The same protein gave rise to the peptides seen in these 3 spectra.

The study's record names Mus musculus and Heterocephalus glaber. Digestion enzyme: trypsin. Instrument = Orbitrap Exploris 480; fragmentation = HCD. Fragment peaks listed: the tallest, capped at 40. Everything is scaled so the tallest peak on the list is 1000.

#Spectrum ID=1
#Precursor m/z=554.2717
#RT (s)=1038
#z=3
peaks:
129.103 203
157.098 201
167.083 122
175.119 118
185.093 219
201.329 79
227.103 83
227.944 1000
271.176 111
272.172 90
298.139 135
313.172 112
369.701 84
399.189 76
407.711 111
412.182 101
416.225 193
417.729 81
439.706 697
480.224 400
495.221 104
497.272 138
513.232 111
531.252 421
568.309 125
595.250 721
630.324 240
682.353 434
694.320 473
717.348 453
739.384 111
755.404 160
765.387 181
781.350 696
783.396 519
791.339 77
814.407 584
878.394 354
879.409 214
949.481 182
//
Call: KAAPEAGGTPSVDAM[Oxidation]SR
Posterior probability: 99%
Fragment matches: 157.098: int PS-28 | 167.083: int PS-18 | 175.119: y1 | 185.093: int PS | 227.103: int PE | 271.176: b3 | 298.139: int APE | 313.172: b7(2+) | 399.189: int PSVD | 412.182: int PEAGG | 416.225: y4-64 | 439.706: y8(2+) | 480.224: y4 | 497.272: b5 | 513.232: int PEAGGT | 531.252: y5-64 | 568.309: b6 | 595.250: y5 | 630.324: y6-64 | 682.353: b8 | 694.320: y6 | 717.348: y7-64 | 755.404: a9 | 765.387: b9-18 | 781.350: y7 | 783.396: b9 | 814.407: y8-64 | 949.481: b11-18

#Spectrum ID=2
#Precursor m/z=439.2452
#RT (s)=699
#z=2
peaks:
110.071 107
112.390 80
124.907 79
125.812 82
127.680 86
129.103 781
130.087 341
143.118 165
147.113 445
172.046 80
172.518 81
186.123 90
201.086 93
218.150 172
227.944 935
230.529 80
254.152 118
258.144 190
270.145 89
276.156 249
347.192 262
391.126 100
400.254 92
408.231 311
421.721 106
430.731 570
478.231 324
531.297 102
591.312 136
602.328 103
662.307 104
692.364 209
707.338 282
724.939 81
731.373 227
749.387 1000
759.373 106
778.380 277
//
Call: KGTIMAEK
Posterior probability: 99%
Fragment matches: 129.103: y1-18 | 130.087: y1-17 | 147.113: y1 | 186.123: b2 | 201.086: int AE | 258.144: y2-18 | 270.145: b3-17 | 276.156: y2 | 347.192: y3 | 400.254: b4 | 430.731: precursor-17(2+) | 478.231: y4 | 531.297: b5 | 591.312: y5 | 602.328: b6 | 692.364: y6 | 731.373: b7 | 749.387: y7

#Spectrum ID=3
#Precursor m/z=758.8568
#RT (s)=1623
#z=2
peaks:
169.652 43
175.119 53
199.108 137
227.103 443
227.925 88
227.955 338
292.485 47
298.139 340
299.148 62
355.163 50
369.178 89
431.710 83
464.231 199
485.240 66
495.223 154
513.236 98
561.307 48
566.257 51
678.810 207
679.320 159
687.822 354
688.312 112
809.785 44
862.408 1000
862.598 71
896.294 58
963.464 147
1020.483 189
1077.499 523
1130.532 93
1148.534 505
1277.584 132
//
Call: AAPEAGGTPSVDAMSR
Posterior probability: 99%
Fragment matches: 175.119: y1 | 199.108: int TP | 227.103: int PE | 298.139: int APE | 355.163: int PEAG | 369.178: b4 | 431.710: y8(2+) | 464.231: y4 | 513.236: int PEAGGT | 566.257: y12-17(2+) | 678.810: y14-18(2+) | 687.822: y14(2+) | 862.408: y8 | 963.464: y9 | 1020.483: y10 | 1077.499: y11 | 1130.532: y12-18 | 1148.534: y12 | 1277.584: y13

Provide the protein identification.
Coronin (Coro1a, G5BRC3, Heterocephalus glaber).

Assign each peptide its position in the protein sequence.
KGTIMAEK (207-214), KAAPEAGGTPSVDAMSR (416-432), AAPEAGGTPSVDAMSR (417-432).

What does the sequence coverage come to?
The peptides cover 25 of the 461 residues, i.e. 5%.